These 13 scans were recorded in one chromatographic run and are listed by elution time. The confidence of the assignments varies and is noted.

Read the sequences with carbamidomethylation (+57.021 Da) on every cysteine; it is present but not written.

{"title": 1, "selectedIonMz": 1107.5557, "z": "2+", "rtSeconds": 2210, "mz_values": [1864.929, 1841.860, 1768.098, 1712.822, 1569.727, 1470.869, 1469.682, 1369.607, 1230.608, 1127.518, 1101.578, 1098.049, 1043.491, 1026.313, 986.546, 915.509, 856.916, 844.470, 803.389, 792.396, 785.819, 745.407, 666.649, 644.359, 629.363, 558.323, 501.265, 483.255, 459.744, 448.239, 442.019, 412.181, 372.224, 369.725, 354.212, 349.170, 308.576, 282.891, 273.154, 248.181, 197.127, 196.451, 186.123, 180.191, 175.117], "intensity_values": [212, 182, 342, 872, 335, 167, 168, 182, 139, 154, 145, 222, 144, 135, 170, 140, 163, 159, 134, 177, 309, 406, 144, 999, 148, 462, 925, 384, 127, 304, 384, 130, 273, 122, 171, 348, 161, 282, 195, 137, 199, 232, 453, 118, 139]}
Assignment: VSGKEPEQQEDAAVTPVVSDK via the M+1 peak (high)
Monoisotopic mass: 2212.0859 Da
Share of listed intensity explained: 65%
Residues whose order the peaks leave open: V1-K4, P6-Q9, P16-V17, S19-K21
Peak labels: 186.123: int GK | 197.127: int PV | 273.154: int SGK | 349.170: y3+ | 354.212: b4-H2O+ | 372.224: b4+ | 448.239: y4+ | 483.255: b5-H2O+ | 501.265: b5+ | 644.359: y6+ | 745.407: y7+ | 844.470: y8+ | 856.916: y16++ | 915.509: y9+ | 986.546: y10+ | 1098.049: p-H2O++ | 1101.578: y11+ | 1230.608: y12+ | 1369.607: b13+ | 1469.682: y14-NH3+ | 1569.727: b15+ | 1712.822: y16+ | 1841.860: y17+ | 1864.929: b18+

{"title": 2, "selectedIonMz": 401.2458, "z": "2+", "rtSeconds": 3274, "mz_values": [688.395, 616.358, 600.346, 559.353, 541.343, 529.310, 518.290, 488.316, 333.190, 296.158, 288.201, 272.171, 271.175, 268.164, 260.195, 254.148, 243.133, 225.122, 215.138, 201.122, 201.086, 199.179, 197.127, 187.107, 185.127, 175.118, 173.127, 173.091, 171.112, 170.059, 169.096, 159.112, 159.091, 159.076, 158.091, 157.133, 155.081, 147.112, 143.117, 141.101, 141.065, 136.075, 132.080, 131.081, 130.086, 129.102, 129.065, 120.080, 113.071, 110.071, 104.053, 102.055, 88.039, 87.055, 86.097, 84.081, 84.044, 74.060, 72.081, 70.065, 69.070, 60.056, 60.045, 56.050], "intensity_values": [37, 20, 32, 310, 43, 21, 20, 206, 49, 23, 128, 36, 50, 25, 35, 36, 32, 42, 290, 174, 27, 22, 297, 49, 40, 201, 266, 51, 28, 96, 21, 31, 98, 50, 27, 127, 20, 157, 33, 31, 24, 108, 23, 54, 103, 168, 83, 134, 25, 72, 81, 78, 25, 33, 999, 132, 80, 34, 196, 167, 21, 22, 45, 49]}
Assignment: EIASLIR (very low) / LSNLAVGK (very low)
Peak labels (first sequence): 60.045: imm S | 84.044: imm E-H2O | 86.097: imm L/I | 102.055: a1+ | 131.081: int AS-CO | 141.065: int AS-H2O | 157.133: int IA-CO | 158.091: y1-NH3+ | 159.076: int AS | 173.127: int SL-CO | 175.118: y1+ | 185.127: int IA | 201.122: int SL | 215.138: a2+ | 225.122: b2-H2O+ | 243.133: b2+ | 271.175: y2-NH3+ | 288.201: y2+ | 296.158: b3-H2O+ | 488.316: y4+ | 541.343: y5-H2O+ | 559.353: y5+

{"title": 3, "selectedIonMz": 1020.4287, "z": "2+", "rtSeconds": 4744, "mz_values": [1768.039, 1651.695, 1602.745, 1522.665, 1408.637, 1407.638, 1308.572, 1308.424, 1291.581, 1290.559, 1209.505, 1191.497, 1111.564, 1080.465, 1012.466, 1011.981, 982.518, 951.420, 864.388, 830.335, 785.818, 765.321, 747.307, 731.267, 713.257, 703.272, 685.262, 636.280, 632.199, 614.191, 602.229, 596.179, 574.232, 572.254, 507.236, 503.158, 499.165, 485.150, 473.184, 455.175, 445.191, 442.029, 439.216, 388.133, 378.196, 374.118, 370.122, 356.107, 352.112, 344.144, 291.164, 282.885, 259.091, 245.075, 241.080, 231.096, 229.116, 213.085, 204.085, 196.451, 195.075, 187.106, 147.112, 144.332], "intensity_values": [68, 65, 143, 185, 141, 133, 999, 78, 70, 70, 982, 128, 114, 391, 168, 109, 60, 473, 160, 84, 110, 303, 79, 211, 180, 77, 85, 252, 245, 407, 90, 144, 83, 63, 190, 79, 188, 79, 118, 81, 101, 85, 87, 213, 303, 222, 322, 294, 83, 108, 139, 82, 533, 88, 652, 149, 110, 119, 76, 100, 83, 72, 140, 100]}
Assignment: no peptide assigned

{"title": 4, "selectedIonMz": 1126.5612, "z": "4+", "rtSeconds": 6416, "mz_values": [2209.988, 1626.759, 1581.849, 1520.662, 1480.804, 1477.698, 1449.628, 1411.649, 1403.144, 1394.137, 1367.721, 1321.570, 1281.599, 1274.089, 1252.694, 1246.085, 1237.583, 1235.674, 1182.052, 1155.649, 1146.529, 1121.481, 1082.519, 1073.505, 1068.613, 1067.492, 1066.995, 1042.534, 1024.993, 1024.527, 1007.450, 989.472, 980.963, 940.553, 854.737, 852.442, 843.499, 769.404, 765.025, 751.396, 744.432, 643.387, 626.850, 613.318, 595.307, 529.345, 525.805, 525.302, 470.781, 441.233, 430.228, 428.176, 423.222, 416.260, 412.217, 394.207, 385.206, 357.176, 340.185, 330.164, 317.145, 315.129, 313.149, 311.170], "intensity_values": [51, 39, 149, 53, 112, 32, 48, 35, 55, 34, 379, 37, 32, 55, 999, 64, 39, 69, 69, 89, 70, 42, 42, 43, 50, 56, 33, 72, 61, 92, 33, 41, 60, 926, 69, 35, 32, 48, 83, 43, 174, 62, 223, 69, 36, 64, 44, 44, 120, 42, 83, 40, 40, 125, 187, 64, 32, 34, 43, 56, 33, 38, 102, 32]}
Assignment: no peptide assigned

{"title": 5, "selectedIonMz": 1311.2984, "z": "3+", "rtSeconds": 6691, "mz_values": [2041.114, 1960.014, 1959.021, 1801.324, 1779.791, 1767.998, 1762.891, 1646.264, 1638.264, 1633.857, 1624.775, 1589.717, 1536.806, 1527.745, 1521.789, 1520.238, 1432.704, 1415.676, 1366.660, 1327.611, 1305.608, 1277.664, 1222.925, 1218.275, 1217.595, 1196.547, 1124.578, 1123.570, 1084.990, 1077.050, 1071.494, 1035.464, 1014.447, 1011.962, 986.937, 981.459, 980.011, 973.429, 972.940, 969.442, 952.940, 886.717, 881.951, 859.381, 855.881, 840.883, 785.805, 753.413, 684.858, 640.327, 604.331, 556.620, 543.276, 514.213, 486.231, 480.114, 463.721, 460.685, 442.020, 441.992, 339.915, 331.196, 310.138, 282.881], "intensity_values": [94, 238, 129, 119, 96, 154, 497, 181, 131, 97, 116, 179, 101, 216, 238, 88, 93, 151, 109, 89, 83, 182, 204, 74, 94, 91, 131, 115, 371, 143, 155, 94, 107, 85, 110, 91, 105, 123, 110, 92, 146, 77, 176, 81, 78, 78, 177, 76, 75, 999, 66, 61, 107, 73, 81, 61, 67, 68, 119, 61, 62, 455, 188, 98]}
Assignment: not identified

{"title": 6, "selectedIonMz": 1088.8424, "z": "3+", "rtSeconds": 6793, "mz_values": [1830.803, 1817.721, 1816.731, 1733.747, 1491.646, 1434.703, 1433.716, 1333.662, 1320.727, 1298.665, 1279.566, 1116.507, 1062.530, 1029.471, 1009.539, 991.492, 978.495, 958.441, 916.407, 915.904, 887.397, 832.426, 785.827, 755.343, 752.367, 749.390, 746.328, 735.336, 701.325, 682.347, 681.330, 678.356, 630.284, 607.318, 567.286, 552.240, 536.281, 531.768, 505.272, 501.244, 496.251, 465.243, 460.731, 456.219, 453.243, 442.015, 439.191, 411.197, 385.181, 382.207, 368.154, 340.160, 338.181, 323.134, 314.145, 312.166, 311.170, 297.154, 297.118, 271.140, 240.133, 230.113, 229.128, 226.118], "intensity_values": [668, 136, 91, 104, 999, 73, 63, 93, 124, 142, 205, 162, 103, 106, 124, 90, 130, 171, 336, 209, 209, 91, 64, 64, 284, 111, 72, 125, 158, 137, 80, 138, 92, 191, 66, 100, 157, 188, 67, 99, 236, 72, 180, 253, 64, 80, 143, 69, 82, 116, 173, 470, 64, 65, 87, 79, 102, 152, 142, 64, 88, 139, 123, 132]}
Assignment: unknown

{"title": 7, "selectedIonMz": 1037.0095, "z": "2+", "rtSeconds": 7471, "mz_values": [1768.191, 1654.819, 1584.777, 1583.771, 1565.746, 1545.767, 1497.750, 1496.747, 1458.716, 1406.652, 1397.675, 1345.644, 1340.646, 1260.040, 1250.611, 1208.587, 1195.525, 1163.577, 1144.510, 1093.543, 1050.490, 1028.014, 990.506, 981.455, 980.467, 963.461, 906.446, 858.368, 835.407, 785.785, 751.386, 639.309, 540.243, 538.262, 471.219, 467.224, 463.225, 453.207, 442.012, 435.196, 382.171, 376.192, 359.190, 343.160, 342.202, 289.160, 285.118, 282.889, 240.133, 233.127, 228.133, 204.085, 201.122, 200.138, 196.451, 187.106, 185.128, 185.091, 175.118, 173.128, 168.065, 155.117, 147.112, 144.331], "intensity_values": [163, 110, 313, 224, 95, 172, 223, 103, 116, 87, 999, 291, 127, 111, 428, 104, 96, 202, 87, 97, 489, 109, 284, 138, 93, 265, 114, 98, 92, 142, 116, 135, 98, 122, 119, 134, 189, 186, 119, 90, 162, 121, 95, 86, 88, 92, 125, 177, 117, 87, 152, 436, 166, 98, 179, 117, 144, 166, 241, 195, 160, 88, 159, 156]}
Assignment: no confident match

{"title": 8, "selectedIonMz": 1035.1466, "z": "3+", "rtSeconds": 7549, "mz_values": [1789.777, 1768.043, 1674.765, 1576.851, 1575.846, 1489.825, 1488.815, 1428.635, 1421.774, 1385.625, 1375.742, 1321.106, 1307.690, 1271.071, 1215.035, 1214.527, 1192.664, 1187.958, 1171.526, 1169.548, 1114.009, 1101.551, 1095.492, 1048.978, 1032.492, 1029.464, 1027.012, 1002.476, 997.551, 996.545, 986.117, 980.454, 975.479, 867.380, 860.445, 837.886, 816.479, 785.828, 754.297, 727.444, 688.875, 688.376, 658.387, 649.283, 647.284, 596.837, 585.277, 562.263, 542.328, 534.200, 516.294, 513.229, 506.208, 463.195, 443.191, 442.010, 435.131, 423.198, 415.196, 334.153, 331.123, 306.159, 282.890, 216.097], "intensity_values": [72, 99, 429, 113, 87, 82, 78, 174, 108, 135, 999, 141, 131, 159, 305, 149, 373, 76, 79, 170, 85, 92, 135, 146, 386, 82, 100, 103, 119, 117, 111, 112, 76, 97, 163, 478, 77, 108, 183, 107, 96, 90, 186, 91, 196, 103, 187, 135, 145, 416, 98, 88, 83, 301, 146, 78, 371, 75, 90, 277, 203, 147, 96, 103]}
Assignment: no reliable match

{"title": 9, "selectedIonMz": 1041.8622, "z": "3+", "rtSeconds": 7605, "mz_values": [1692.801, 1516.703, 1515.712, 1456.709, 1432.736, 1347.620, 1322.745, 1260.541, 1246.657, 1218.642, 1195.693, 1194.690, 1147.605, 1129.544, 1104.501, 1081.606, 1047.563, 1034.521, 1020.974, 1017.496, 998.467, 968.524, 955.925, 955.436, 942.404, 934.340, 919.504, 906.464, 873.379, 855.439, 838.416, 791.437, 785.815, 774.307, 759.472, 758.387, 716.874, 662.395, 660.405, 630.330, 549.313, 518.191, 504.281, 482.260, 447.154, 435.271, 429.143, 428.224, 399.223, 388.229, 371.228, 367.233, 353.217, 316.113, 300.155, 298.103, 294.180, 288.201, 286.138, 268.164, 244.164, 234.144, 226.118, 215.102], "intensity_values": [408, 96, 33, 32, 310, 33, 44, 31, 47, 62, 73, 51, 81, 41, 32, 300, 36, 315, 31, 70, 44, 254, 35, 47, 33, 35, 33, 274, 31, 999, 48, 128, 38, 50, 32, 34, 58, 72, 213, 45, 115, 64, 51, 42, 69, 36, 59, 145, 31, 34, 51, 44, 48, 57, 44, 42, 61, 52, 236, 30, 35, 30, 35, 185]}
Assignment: unidentified

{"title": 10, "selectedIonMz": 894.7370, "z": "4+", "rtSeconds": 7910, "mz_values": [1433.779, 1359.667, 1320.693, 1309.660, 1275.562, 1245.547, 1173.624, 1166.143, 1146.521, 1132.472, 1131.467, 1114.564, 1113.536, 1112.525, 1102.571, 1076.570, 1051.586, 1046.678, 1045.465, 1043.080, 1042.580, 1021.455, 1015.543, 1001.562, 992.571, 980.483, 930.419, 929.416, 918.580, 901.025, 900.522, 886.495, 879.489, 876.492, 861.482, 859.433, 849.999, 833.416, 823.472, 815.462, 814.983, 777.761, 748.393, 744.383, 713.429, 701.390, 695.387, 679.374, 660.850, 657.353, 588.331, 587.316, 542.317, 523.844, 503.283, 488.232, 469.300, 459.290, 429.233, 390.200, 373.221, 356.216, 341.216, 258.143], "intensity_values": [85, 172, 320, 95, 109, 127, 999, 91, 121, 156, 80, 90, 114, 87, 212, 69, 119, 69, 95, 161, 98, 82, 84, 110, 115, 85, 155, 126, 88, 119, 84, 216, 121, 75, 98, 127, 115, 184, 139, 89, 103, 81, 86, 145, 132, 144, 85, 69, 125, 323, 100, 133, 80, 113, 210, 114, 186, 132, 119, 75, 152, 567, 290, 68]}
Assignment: unknown

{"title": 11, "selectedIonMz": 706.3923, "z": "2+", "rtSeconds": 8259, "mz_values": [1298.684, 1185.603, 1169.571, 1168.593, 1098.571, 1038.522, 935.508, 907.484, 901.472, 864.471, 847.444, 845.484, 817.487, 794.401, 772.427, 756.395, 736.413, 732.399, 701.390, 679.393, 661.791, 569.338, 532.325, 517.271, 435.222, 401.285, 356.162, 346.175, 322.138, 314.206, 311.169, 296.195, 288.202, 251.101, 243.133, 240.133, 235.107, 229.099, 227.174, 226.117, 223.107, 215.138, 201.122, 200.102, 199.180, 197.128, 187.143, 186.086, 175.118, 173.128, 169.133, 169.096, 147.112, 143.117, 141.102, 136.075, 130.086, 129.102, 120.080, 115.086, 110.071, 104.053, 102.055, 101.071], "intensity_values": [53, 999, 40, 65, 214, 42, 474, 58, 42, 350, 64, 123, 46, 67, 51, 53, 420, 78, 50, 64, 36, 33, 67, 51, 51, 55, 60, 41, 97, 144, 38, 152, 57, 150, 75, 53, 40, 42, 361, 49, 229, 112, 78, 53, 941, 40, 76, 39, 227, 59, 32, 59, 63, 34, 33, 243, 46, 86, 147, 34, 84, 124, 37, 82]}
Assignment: not identified

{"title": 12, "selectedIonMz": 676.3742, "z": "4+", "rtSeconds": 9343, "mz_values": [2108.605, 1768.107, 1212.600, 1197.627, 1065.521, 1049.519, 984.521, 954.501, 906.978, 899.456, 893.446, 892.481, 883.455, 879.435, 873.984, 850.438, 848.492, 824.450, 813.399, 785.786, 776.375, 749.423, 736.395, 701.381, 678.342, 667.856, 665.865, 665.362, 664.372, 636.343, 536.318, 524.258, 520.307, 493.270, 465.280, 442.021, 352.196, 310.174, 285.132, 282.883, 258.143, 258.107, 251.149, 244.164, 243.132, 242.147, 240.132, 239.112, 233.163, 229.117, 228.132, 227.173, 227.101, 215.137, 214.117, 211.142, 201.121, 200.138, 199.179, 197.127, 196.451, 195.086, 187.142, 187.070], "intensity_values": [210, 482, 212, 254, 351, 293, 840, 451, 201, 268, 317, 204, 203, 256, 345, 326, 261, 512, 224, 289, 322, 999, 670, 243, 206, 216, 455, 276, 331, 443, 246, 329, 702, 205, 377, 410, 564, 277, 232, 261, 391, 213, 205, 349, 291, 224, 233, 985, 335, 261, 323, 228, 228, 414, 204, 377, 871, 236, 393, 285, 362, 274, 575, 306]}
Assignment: unidentified

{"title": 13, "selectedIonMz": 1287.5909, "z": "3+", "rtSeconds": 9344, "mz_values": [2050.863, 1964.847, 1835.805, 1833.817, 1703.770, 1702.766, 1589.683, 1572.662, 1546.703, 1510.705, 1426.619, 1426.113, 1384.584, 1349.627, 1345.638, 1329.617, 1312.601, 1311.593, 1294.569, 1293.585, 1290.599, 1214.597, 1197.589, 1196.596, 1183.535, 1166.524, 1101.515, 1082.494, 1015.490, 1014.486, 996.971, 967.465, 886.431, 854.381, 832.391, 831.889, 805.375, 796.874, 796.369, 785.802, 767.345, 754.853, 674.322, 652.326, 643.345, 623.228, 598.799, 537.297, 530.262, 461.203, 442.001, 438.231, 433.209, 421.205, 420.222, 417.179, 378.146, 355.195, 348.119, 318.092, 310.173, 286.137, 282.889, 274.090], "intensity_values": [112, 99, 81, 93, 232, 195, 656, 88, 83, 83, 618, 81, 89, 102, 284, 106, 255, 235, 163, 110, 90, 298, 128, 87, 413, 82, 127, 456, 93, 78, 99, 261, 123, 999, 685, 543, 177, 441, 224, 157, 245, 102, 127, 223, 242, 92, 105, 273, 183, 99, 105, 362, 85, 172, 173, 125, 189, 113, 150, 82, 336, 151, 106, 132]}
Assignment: GGM[+15.9949]GNGLELM[+15.9949]LDIQQDEYLPVWGETDETSFEAGVK (low)
Peak labels: 967.465: y9+ | 1014.486: y18++ | 1082.494: y10+ | 1166.524: y11-NH3+ | 1183.535: y11+ | 1294.569: y12-H2O+ | 1312.601: y12+ | 1833.817: b17+

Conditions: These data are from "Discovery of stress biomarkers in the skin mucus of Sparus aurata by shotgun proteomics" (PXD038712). Source organism: Sparus aurata. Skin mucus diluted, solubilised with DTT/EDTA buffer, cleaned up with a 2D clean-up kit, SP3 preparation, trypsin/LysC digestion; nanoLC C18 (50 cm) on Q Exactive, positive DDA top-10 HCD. Experimental condition: material: skin mucus; treatment: hypoxia. The protease used was trypsin. The instrument was Q Exactive.